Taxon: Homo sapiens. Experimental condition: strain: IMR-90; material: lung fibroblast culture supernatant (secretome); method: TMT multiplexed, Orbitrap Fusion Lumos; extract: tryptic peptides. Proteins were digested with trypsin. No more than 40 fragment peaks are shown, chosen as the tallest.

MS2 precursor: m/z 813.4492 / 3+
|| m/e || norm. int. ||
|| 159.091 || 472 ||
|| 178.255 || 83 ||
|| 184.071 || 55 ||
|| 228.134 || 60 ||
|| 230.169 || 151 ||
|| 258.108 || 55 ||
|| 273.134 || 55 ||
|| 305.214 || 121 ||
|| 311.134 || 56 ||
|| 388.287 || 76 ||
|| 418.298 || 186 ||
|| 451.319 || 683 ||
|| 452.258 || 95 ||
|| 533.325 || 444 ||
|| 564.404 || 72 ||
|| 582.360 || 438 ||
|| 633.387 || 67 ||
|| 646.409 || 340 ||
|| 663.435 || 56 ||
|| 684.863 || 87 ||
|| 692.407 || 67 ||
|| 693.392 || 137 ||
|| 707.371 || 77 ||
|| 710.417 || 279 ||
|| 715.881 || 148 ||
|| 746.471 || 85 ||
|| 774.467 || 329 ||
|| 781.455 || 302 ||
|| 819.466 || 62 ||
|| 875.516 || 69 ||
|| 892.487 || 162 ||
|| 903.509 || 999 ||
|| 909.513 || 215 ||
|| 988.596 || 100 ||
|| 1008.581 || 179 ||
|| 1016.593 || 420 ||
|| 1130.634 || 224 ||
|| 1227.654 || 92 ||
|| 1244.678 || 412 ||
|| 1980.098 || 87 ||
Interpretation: [TMTpro]-LDLQEINNWVQAQMK[TMTpro]
Match confidence: 99%
Close rivals: -
Precursor error: -1.1 ppm | Intensity explained: 85% | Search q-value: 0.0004 | Order taken from the database: none
Peak assignments: 159.091 [W immonium], 228.134 [IN internal], 258.108 [QE internal], 305.214 [tag ion], 418.298 [b1+], 451.319 [y1+], 533.325 [b2+], 582.360 [y2+], 646.409 [b3+], 692.407 [y3-H2O+], 693.392 [y3-NH3+], 710.417 [y3+], 746.471 [a4+], 774.467 [b4+], 781.455 [y4+], 875.516 [a5+], 892.487 [y5-NH3+], 903.509 [b5+], 909.513 [y5+], 988.596 [a6+], 1008.581 [y6+], 1016.593 [b6+], 1130.634 [b7+], 1227.654 [b8-NH3+], 1244.678 [b8+]